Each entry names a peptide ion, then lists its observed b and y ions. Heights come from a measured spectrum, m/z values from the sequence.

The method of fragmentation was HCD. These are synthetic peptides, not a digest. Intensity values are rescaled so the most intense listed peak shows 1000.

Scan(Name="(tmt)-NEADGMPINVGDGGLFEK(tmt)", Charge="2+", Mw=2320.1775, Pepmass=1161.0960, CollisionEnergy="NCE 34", msms=[(344.213, 130, "b1"), (376.276, 410, "y1"), (473.256, 240, "b2"), (505.318, 130, "y2"), (544.293, 180, "b3"), (652.387, 240, "y3"), (659.320, 1000, "b4"), (716.341, 410, "b5"), (822.492, 90, "y5"), (847.382, 910, "b6"), (879.514, 890, "y6"), (944.435, 110, "b7"), (994.541, 120, "y7"), (1051.562, 410, "y8"), (1057.519, 200, "b8"), (1150.631, 160, "y9"), (1171.562, 250, "b9"), (1264.673, 270, "y10"), (1270.630, 150, "b10"), (1442.678, 200, "b12"), (1474.810, 580, "y12"), (1605.851, 80, "y13"), (1662.872, 200, "y14")])

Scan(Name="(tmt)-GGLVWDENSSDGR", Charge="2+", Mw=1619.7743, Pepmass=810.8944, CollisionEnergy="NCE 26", msms=[(175.119, 40, "y1"), (232.140, 1000, "y2"), (287.192, 50, "b1"), (344.213, 50, "b2"), (347.167, 20, "y3"), (434.199, 20, "y4"), (457.297, 190, "b3"), (521.231, 30, "y5"), (556.366, 300, "b4"), (635.274, 130, "y6"), (742.445, 120, "b5"), (764.317, 540, "y7"), (857.472, 570, "b6"), (879.344, 80, "y8"), (986.514, 130, "b7"), (1065.423, 160, "y9"), (1100.557, 50, "b8"), (1164.492, 90, "y10"), (1187.589, 30, "b9"), (1277.576, 10, "y11"), (1334.597, 40, "y12"), (1389.648, 470, "b11"), (1446.670, 40, "b12")])

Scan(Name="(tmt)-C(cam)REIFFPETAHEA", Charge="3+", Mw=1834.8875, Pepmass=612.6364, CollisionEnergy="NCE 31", msms=[(219.098, 10, "y2"), (273.655, 10, "b2^2"), (356.156, 80, "y3"), (377.672, 10, "y7^2"), (427.194, 10, "y4"), (468.252, 30, "b5^2"), (528.241, 10, "y5"), (541.786, 130, "b6^2"), (590.313, 20, "b7^2"), (654.834, 170, "b8^2"), (705.358, 420, "b9^2"), (740.876, 1000, "b10^2"), (754.337, 30, "y7"), (809.406, 90, "b11^2"), (935.497, 10, "b5"), (1082.565, 40, "b6"), (1480.746, 20, "b10")])

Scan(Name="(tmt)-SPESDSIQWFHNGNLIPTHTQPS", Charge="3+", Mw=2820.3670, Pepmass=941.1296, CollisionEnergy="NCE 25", msms=[(106.050, 12, "y1"), (203.103, 191, "y2"), (317.202, 71, "b1"), (331.161, 48, "y3"), (432.209, 24, "y4"), (543.298, 24, "b3"), (569.268, 71, "y5"), (708.355, 83, "y13^2"), (745.357, 83, "b5"), (767.368, 619, "y7"), (772.373, 179, "b11^2"), (829.394, 167, "b12^2"), (832.389, 36, "b6"), (857.905, 48, "b13^2"), (874.929, 24, "y15^2"), (880.452, 60, "y8"), (914.926, 119, "b14^2"), (945.473, 71, "b7"), (971.468, 310, "b15^2"), (1028.010, 1000, "b16^2"), (1039.016, 36, "y18^2"), (1073.531, 107, "b8"), (1076.537, 24, "b17^2"), (1127.061, 36, "b18^2"), (1164.601, 36, "y11"), (1195.590, 24, "b19^2"), (1246.114, 36, "b20^2"), (1259.611, 36, "b9"), (1278.644, 36, "y12"), (1310.143, 36, "b21^2"), (1406.679, 36, "b10"), (1415.703, 36, "y13")])

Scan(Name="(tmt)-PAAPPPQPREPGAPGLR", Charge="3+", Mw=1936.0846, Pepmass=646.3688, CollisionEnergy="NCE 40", msms=[(175.119, 710, "y1"), (288.203, 30, "y2"), (398.260, 320, "b2"), (442.277, 120, "y4"), (469.297, 1000, "b3"), (525.296, 60, "y10^2"), (566.350, 80, "b4"), (570.336, 70, "y6"), (571.338, 50, "b9^2"), (637.852, 70, "y12^2"), (667.389, 530, "y7"), (686.378, 130, "y13^2"), (712.896, 40, "b12^2"), (734.905, 530, "y14^2"), (748.415, 150, "b13^2"), (770.423, 120, "y15^2"), (796.431, 110, "y8"), (805.942, 100, "y16^2"), (825.452, 90, "b15^2"), (881.994, 130, "b16^2"), (888.514, 50, "b7")])

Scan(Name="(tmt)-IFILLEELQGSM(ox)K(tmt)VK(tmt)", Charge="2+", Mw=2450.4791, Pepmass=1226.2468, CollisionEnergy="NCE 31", msms=[(343.254, 600, "b1"), (376.276, 1000, "y1"), (490.323, 600, "b2"), (603.407, 800, "b3"), (716.491, 1000, "b4"), (829.575, 800, "b5"), (958.617, 800, "b6"), (1038.613, 400, "b14^2"), (1055.123, 200, "y14^2"), (1066.669, 200, "y5"), (1087.660, 800, "b7"), (1123.691, 800, "y6"), (1200.744, 600, "b8"), (1251.750, 400, "y7"), (1328.803, 600, "b9"), (1364.834, 400, "y8"), (1493.876, 200, "y9"), (1622.919, 200, "y10"), (1736.003, 200, "y11")])

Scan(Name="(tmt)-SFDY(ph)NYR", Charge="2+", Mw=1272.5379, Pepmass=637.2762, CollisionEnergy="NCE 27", msms=[(175.119, 760, "y1"), (317.202, 250, "b1"), (338.182, 140, "y2"), (452.225, 30, "y3"), (464.271, 100, "b2"), (579.298, 1000, "b3"), (695.255, 640, "y4"), (810.282, 50, "y5"), (822.327, 70, "b4"), (936.370, 190, "b5"), (957.350, 80, "y6"), (1099.433, 180, "b6")])

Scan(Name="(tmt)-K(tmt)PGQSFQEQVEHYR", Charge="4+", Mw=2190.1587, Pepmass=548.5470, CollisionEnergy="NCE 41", msms=[(175.119, 300, "y1"), (238.124, 80, "y3^2"), (294.218, 190, "b1^2"), (338.182, 200, "y2"), (371.255, 220, "b3^2"), (435.284, 620, "b4^2"), (475.241, 340, "y3"), (478.800, 1000, "b5^2"), (552.334, 410, "b6^2"), (587.428, 220, "b1"), (604.284, 360, "y4"), (616.364, 350, "b7^2"), (680.885, 210, "b8^2"), (703.352, 270, "y5"), (741.502, 10, "b3"), (744.914, 80, "b9^2"), (831.411, 120, "y6"), (869.561, 20, "b4"), (956.593, 30, "b5"), (960.453, 110, "y7"), (1088.512, 30, "y8"), (1103.661, 20, "b6")])

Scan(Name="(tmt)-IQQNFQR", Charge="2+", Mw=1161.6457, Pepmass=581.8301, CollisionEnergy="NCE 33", msms=[(175.119, 1000, "y1"), (303.178, 90, "y2"), (343.254, 720, "b1"), (450.246, 50, "y3"), (471.313, 410, "b2"), (564.289, 130, "y4"), (599.371, 380, "b3"), (692.347, 180, "y5"), (713.414, 570, "b4"), (820.406, 810, "y6"), (860.483, 430, "b5"), (988.541, 470, "b6")])

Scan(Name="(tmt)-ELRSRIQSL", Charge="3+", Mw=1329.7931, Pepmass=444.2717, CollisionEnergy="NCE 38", msms=[(132.102, 521, "y1"), (219.134, 394, "y2"), (314.703, 211, "b3^2"), (347.193, 28, "y3"), (358.219, 85, "b4^2"), (359.213, 972, "b1"), (430.259, 873, "y7^2"), (436.269, 183, "b5^2"), (472.297, 197, "b2"), (486.801, 1000, "y8^2"), (492.811, 774, "b6^2"), (556.841, 85, "b7^2"), (600.357, 28, "b8^2"), (616.378, 56, "y5"), (703.410, 211, "y6"), (715.430, 28, "b4")])

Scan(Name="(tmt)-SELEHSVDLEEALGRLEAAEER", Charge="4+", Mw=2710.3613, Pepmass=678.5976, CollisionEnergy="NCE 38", msms=[(175.119, 220, "y1"), (304.162, 370, "y2"), (317.202, 20, "b1"), (413.219, 600, "b5^2"), (433.204, 10, "y3"), (446.245, 190, "b2"), (456.735, 450, "b6^2"), (504.241, 30, "y4"), (506.269, 30, "b7^2"), (515.767, 40, "y9^2"), (559.329, 210, "b3"), (563.783, 400, "b8^2"), (572.309, 30, "y10^2"), (575.278, 120, "y5"), (607.828, 190, "y11^2"), (620.325, 50, "b9^2"), (672.349, 210, "y12^2"), (675.340, 80, "y18^3"), (684.846, 60, "b10^2"), (688.371, 1000, "b4"), (704.321, 50, "y6"), (713.037, 30, "b17^3"), (736.716, 20, "b18^3"), (736.871, 190, "y13^2"), (749.367, 50, "b11^2"), (784.886, 30, "b12^2"), (793.413, 410, "y14^2"), (817.405, 60, "y7"), (825.430, 40, "b5"), (841.428, 20, "b13^2"), (850.926, 530, "y15^2"), (900.460, 350, "y16^2"), (912.462, 20, "b6"), (943.976, 450, "y17^2"), (1012.506, 40, "y18^2"), (1077.027, 10, "y19^2")])

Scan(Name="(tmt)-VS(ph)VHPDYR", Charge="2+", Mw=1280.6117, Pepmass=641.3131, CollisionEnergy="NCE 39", msms=[(175.119, 180, "y1"), (329.239, 80, "b1"), (338.182, 1000, "y2"), (453.209, 10, "y3"), (496.237, 10, "b2"), (550.262, 60, "y4"), (687.321, 30, "y5"), (732.364, 20, "b4"), (786.389, 30, "y6")])

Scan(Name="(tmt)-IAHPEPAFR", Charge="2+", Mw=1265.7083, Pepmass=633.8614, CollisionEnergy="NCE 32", msms=[(175.119, 430, "y1"), (343.254, 520, "b1"), (358.690, 20, "y6^2"), (389.226, 130, "b5^2"), (414.291, 640, "b2"), (427.219, 40, "y7^2"), (437.753, 50, "b6^2"), (462.738, 30, "y8^2"), (490.277, 930, "y4"), (546.806, 50, "b8^2"), (551.350, 800, "b3"), (619.320, 50, "y5"), (648.403, 20, "b4"), (716.373, 1000, "y6"), (777.446, 670, "b5"), (853.432, 430, "y7"), (924.469, 640, "y8"), (945.536, 50, "b7"), (1092.604, 140, "b8")])

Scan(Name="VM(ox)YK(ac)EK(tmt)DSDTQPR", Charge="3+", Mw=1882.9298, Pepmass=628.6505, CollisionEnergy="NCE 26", msms=[(175.119, 20, "y1"), (247.111, 370, "b2"), (272.172, 70, "y2"), (400.230, 10, "y3"), (410.174, 60, "b3"), (501.278, 150, "y4"), (533.794, 40, "b6^2"), (580.280, 40, "b4"), (588.315, 200, "y8^2"), (591.307, 40, "b7^2"), (616.305, 80, "y5"), (634.823, 20, "b8^2"), (652.836, 390, "y9^2"), (692.337, 30, "b9^2"), (703.337, 110, "y6"), (737.889, 250, "y10^2"), (818.364, 120, "y7"), (819.420, 1000, "y11^2"), (892.938, 40, "y12^2")])